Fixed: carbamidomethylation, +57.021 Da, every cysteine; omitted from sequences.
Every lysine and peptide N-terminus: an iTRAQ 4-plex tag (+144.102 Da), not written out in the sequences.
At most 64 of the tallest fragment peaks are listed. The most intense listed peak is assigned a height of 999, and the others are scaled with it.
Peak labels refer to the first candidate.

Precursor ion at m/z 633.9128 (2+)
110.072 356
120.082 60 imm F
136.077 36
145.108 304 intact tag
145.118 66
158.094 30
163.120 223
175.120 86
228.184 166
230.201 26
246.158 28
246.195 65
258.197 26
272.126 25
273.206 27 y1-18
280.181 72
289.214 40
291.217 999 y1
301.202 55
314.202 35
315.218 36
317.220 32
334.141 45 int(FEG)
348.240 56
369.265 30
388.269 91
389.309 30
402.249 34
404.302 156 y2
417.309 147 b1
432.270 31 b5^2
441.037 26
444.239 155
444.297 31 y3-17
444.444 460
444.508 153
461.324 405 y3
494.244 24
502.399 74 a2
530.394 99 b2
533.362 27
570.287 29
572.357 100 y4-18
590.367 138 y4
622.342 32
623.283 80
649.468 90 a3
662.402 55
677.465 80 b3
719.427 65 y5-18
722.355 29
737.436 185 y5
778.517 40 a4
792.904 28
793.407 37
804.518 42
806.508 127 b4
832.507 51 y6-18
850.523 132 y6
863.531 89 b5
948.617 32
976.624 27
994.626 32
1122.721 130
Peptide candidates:
  KLFEGLK [85%]
  KIFEGIK [15%]
The sequence fits with Ile and with Leu.
Modified residues: only the fixed ones
Molecular formula: C52[13C]9H103N12[15N]3O13
Share of listed intensity explained: 53%
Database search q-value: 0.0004
Neutral mass: 1265.811 Da
Residues whose order the peaks leave open: none

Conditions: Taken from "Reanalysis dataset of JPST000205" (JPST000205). Derived from Homo sapiens. Conditions of this sample: strain: HCT116; material: cells; health: colorectal cancer; itraq mix: metastatic clone (116, 117) vs non-metastatic parent clone (114, 115). Digestion protease: trypsin. Spectrometer: LTQ Orbitrap Velos.